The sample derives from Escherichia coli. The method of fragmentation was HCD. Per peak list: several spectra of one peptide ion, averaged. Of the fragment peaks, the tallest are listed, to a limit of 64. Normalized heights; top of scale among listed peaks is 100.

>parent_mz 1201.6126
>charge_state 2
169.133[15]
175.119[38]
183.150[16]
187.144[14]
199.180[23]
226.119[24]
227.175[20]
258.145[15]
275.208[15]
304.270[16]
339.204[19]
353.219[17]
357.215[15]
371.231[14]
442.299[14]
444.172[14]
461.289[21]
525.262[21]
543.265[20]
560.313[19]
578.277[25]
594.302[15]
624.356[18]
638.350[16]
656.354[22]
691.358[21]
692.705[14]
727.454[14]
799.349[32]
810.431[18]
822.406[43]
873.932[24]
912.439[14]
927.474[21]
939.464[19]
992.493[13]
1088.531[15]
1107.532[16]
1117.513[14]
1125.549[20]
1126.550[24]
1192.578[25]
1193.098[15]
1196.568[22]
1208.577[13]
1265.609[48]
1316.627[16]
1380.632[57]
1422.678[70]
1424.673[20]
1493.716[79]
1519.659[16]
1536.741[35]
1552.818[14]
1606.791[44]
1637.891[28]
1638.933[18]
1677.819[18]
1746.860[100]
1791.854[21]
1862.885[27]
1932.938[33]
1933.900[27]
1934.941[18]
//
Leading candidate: ILGSVGEPINPEAWEWYWKK
ID confidence: 0.99
Close rivals: none found
PTMs: none
Monoisotopic mass: 2401.2107 Da
Matched intensity: 44%
Fragment assignments:
275.208	y2
461.289	y3
624.356	y4
810.431	y5
939.464	y6
1125.549	y7
1196.568	y8
1422.678	y10
1536.741	y11
1746.860	y13
873.932	y13²⁺
1932.938	y15
1088.531	y18²⁺
227.175	b2
371.231	b4
656.354	b7
1107.532	y7-H2O
1519.659	y11-NH3
353.219	b4-H2O
638.350	b7-H2O
199.180	a2
1192.578	prec-H2O²⁺
1193.098	prec-NH3²⁺
258.145	int(LGS)
357.215	int(LGSV)
799.349	int(PEAWEW)
1126.550	y7+i